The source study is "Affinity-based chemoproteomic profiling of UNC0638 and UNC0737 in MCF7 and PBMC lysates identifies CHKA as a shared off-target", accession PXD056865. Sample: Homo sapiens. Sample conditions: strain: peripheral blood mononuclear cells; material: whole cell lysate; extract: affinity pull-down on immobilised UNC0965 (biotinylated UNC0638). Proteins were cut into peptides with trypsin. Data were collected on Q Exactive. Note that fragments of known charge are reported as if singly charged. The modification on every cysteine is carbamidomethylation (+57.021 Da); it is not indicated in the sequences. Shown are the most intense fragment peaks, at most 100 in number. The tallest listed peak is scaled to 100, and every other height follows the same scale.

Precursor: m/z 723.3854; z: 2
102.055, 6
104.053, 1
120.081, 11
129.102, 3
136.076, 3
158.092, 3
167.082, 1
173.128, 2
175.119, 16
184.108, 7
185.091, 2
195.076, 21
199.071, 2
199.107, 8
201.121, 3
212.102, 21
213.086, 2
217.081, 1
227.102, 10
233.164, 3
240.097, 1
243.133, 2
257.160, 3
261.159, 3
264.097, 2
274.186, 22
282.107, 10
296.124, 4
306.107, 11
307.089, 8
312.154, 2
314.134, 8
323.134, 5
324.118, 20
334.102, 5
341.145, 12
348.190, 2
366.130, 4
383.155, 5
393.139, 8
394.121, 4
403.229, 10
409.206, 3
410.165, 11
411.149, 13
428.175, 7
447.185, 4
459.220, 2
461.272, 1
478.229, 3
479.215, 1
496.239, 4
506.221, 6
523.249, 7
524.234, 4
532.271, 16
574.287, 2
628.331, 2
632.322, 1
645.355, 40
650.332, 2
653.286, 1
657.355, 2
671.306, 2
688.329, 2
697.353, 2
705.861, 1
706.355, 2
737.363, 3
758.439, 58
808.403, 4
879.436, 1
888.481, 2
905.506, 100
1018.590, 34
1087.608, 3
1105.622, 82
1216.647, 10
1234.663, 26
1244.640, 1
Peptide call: NPESLFLLEEVR [very strong]
Mods: none; Monoisotopic mass: 1444.7562 Da; Explained intensity: 85%; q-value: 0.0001; Protein match: Unconventional myosin-If (MYO1F, O00160); Location: 678-689; Taxon: Homo sapiens; Observed mass: 1444.756 Da
Fragment matches:
175.119	y1
274.186	y2
403.229	y3
532.271	y4
645.355	y5
758.439	y6
905.506	y7
1018.590	y8
1105.622	y9
1234.663	y10
212.102	b2
341.145	b3
428.175	b4
688.329	b6
158.092	y1-NH3
257.160	y2-NH3
628.331	y5-NH3
888.481	y7-NH3
1087.608	y9-H2O
1216.647	y10-H2O
657.355	y11-H2O²⁺
195.076	b2-NH3
323.134	b3-H2O
324.118	b3-NH3
410.165	b4-H2O
411.149	b4-NH3
523.249	b5-H2O
524.234	b5-NH3
671.306	b6-NH3
184.108	a2
173.128	SL-CO internal
199.071	ES-H2O internal
199.107	PE-CO internal
201.121	SL internal
217.081	ES internal
227.102	PE internal
233.164	LF-CO internal
243.133	LE internal
261.159	LF internal
296.124	PES-H2O internal
314.134	PES internal
348.190	SLF internal
461.272	SLFL internal
574.287	PESLF internal
102.055	imm E
120.081	imm F